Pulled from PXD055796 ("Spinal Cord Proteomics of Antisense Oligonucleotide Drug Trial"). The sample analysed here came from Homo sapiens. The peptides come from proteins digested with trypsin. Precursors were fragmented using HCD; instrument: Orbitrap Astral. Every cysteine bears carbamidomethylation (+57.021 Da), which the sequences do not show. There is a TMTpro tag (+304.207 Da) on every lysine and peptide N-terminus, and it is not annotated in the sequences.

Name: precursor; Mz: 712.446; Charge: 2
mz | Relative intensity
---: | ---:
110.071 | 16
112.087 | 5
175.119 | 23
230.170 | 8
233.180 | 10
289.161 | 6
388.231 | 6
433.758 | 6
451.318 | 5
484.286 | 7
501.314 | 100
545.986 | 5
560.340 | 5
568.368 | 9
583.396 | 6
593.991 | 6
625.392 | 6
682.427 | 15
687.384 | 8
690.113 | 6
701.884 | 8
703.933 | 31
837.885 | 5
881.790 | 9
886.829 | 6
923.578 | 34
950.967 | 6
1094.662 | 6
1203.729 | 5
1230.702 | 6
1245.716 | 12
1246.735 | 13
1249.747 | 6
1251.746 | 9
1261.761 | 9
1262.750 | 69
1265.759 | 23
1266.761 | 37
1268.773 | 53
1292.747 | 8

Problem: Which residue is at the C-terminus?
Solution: Arginine (R)

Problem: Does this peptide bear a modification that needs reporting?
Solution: No modifications to list.

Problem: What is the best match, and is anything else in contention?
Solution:
1. KADLVNR - 98%

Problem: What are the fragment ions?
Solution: imm(R-NH3) (112.087); y1 (175.119); y2 (289.161); y3 (388.231); y4-NH3 (484.286); y4 (501.314); b5++ (568.368); b6++ (625.392); y6 (687.384); precursor-NH3++ (703.933); b3 (923.578)

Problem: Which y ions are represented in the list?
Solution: y1, y2, y3, y4 and y6.